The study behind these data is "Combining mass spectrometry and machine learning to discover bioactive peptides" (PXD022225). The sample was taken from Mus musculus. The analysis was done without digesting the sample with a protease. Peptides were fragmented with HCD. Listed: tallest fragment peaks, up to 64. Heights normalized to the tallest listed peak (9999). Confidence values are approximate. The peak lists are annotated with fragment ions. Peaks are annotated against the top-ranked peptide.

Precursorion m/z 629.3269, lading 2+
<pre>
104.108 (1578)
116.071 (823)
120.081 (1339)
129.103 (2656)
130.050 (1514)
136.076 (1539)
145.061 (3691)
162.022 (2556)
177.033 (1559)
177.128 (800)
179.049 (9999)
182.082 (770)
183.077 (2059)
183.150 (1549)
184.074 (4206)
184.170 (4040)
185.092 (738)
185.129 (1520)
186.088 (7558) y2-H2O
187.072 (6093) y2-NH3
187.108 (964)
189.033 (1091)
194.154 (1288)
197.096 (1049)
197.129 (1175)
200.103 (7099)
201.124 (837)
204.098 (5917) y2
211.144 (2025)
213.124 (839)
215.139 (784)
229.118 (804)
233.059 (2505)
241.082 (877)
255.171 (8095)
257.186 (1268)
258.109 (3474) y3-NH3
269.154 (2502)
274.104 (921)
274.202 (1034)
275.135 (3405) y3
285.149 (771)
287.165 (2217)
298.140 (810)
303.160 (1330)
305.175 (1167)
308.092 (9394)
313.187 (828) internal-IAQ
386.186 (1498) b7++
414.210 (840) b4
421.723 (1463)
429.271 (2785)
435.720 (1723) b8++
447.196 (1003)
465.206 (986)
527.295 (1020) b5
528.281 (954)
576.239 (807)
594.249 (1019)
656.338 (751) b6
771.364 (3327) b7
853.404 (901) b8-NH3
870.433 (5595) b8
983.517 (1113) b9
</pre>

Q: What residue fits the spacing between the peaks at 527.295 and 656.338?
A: The step is 129.043; glutamate (E) has residue mass 129.043 and matches it.

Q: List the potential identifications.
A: NGKNIEDVIAQG
Match probability: 99%

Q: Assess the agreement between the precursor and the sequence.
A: A theoretical m/z of 629.3253 puts the error at +2.5 ppm.

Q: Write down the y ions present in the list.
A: y2 and y3.

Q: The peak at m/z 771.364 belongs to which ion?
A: Assignment for m/z 771.364: b7, i.e. the first 7 residues (NGKNIED), charge 1+.